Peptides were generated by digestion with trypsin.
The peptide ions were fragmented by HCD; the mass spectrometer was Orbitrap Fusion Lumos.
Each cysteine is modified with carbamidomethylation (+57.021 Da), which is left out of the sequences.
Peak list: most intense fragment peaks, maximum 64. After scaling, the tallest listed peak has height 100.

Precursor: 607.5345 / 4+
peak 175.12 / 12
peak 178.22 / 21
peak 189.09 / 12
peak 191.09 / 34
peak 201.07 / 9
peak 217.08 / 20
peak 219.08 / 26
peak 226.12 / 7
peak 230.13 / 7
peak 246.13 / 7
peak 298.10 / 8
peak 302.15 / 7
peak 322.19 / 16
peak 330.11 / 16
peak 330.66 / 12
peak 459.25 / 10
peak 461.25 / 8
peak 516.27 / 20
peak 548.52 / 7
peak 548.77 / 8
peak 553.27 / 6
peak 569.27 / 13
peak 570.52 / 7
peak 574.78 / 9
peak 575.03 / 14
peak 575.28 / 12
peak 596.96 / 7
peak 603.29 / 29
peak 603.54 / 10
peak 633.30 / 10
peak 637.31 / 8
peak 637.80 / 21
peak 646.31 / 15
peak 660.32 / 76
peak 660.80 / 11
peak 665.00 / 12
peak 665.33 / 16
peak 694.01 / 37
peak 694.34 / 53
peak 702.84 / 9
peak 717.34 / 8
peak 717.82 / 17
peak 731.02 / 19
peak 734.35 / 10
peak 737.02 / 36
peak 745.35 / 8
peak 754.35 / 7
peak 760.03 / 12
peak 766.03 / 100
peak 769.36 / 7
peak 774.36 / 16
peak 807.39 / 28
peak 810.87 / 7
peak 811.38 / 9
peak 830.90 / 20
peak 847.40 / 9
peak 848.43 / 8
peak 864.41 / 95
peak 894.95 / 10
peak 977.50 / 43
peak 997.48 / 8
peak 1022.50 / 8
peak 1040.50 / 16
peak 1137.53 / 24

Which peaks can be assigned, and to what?
175.12 is y1 +R, 322.19 is y2 +F, 459.25 is y3 +H, 230.13 is y3^2, 516.27 is y4 +G, 603.29 is y5 +S, 302.15 is y5^2, 660.32 is y6 +G, 330.66 is y6^2, 807.39 is y7 +F, 864.41 is y8 +G, 977.50 is y9 +L, 1137.53 is y10 +C, 569.27 is y10^2, 637.80 is y11^2 +H, 717.82 is y12^2 +C, 774.36 is y13^2 +L, 830.90 is y14^2 +L, 894.95 is y15^2 +K, 596.96 is y15^3, 665.00 is y17^3 +GF, 1040.50 is y18^2 +S, 694.01 is y18^3, 737.02 is y19^3 +E, 766.03 is y20^3 +S, 574.78 is y20^4, 219.08 is b2 +MS, 810.87 is b14^2, 201.07 is b2-H2O, 330.11 is b3-H2O, 191.09 is a2, 189.09 is internal SE-CO, 217.08 is internal SE, 298.10 is internal CH, 575.03 is y20^4 iso1, 575.28 is y20^4 iso2, 665.33 is y17^3 iso1, 694.34 is y18^3 iso1, 811.38 is b14^2 iso1

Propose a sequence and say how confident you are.
- MSESGFKLLCHCLGFGSGHFR (0.99)